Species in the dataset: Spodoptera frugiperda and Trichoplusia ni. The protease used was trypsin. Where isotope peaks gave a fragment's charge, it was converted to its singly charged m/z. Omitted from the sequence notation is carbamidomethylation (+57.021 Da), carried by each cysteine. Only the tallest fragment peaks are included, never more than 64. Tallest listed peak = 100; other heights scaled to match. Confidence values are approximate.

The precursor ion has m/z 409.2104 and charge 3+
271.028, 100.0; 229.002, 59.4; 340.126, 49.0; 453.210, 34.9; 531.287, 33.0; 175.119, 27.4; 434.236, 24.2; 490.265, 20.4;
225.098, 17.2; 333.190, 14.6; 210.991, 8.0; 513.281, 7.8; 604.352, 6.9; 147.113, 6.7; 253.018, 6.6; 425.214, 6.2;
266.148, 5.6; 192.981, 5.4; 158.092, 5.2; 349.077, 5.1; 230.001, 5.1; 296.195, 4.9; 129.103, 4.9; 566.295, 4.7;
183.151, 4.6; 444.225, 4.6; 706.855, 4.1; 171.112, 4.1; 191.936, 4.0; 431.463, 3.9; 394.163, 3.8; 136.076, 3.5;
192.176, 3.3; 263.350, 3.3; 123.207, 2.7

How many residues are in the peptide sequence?
The peptide has 11 residues.

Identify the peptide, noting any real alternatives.
SHDILEPTASR
Certainty: 99%
Runners-up: none in contention

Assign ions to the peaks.
b3 = 340.13, b4 = 453.21, y5 = 531.29, y1 = 175.12, y4 = 434.24, b2 = 225.10, y3 = 333.19, y5-H2O = 513.28, a4 = 425.21, y5++ = 266.15, y1-NH3 = 158.09, b5 = 566.30